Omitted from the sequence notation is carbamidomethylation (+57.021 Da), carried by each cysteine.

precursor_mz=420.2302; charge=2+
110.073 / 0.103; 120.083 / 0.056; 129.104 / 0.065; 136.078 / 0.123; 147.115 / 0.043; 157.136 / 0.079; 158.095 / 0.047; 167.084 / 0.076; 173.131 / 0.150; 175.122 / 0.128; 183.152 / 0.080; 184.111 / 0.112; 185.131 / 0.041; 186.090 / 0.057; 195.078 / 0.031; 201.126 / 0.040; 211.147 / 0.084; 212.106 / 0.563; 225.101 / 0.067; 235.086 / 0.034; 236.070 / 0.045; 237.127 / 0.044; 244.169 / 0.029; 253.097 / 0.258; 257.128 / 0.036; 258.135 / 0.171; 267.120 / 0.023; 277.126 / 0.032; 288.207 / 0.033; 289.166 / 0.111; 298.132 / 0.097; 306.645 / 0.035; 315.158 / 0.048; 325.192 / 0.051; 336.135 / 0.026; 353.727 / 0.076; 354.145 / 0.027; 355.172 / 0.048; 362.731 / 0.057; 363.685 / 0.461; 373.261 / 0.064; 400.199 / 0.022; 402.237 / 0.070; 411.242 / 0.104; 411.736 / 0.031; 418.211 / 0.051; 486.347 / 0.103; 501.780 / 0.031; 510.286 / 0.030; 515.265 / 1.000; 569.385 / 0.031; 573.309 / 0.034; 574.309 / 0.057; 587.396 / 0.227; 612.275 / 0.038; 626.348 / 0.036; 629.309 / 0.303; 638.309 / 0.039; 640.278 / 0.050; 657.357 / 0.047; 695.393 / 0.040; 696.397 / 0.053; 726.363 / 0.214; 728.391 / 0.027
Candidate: IPNPEGGR
ID confidence: 99%
Formula: C35H58N12O12
Backbone bonds with an ion: 6 of 7
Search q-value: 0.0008
From protein: Chaperone protein DnaK (dnaK, A0A1D2KP24)
Protein positions: 27-34
Measured neutral mass: 838.446 Da
Order taken from the database: none
Ion assignments: 175.12 is y1 | 289.17 is y3 | 418.21 is y4 | 515.27 is y5 | 258.14 is y5++ | 629.31 is y6 | 315.16 is y6++ | 726.36 is y7 | 363.69 is y7++ | 211.15 is b2 | 325.19 is b3 | 158.10 is y1-NH3 | 400.20 is y4-H2O | 306.65 is y6-NH3++ | 355.17 is y7-NH3++ | 183.15 is a2 | 184.11 is internal PN-CO | 212.11 is internal PN

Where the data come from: Conditions of this sample: material: bacterial cells; medium: meat simulation medium; time: exponential growth phase. Digestion was done with trypsin. Instrument = Q Exactive HF-X; fragmentation = HCD.